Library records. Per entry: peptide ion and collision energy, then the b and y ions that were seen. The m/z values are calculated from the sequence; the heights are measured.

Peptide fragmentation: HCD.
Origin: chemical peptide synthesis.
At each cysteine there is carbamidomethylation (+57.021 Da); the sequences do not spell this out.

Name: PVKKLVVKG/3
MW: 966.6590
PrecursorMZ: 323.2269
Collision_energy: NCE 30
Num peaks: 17
197.128 17 b2
204.134 100 y2
227.163 16 b4 2+
283.705 14 b5 2+
303.203 46 y3
322.229 5 y6 2+
325.223 6 b3
333.239 7 b6 2+
382.773 6 b7 2+
386.276 17 y7 2+
402.271 28 y4
435.810 10 y8 2+
453.318 6 b4
515.355 18 y5
566.402 4 b5
643.450 28 y6
771.545 7 y7

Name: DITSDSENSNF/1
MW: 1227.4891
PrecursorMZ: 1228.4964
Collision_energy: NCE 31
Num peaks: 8
229.118 93 b2
280.129 40 y2
330.166 100 b3
417.198 27 b4
532.225 64 b5
619.257 60 b6
748.300 44 b7
949.375 45 b9

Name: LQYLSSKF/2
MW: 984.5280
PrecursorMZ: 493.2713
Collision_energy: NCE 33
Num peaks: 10
166.086 57 y1
242.150 100 b2
291.168 2 y5 2+
294.181 52 y2
381.213 30 y3
405.213 23 b3
468.245 70 y4
581.329 38 y5
744.393 91 y6
872.451 12 y7

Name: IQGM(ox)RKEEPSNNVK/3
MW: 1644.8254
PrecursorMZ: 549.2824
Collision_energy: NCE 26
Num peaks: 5
242.150 20 b2
494.748 20 b8 2+
658.352 20 y6
702.849 100 y12 2+
766.878 20 y13 2+

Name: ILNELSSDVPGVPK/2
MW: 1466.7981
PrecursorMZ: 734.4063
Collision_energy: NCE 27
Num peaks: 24
147.113 3 y1
227.175 33 b2
244.166 100 y2
341.218 23 b3
343.234 2 y3
400.255 4 y4
470.261 51 b4
497.308 86 y5
583.345 15 b5
596.377 16 y6
621.322 4 y12 2+
670.377 4 b6
677.864 3 y13 2+
711.404 12 y7
798.436 30 y8
872.436 8 b8
885.468 99 y9
971.504 12 b9
998.552 41 y10
1125.579 2 b11
1127.594 14 y11
1224.647 9 b12
1241.637 29 y12
1354.721 2 y13

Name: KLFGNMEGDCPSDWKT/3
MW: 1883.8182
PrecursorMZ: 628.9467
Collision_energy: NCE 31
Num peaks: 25
120.066 23 y1
242.186 12 b2
248.160 28 y2
346.183 1 b6 2+
367.179 51 y6 2+
389.255 16 b3
410.705 2 b7 2+
434.240 23 y3
446.276 3 b4
447.195 14 y7 2+
496.729 8 b9 2+
549.267 10 y4
560.319 21 b5
636.299 15 y5
691.360 35 b6
733.352 100 y6
820.402 19 b7
877.424 9 b8
893.382 12 y7
992.451 46 b9
1008.409 5 y8
1065.431 16 y9
1152.481 14 b10
1194.473 2 y10
1451.593 2 b13